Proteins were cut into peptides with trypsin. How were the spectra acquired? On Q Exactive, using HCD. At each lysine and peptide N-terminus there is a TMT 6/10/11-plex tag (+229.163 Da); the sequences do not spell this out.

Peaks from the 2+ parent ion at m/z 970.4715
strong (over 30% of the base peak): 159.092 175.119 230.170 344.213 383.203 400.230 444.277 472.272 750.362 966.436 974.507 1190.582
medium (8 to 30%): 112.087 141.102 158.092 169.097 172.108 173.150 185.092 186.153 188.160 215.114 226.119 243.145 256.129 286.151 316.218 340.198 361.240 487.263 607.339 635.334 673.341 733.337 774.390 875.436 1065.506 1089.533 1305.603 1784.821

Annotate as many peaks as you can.
112.087 is imm. R-NH3, 141.102 is internal PA-CO, 158.092 is y1-NH3, 159.092 is imm. W, 169.097 is internal PA, 175.119 is y1, 185.092 is internal SP, 215.114 is y2-NH3, 226.119 is internal PAG, 230.170 is cleaved tag, 256.129 is internal SPA, 286.151 is y3-NH3, 316.218 is a1, 344.213 is b1, 383.203 is y4-NH3, 400.230 is y4, 444.277 is a2, 472.272 is b2, 487.263 is y5, 607.339 is a3, 635.334 is b3, 673.341 is y6, 733.337 is b4-NH3, 750.362 is b4, 774.390 is y7, 875.436 is y8, 966.436 is b6, 974.507 is y9, 1065.506 is b7, 1089.533 is y10, 1190.582 is y11, 1305.603 is y12

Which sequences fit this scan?
NQYDTDVTTWSPAGR (prob. 0.99)

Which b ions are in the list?
b1, b2, b3, b4, b6 and b7.

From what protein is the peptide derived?
Proteasome subunit alpha type-6 (KIW84_060180, A0A9D4W288, Pisum sativum), residues 34 to 48.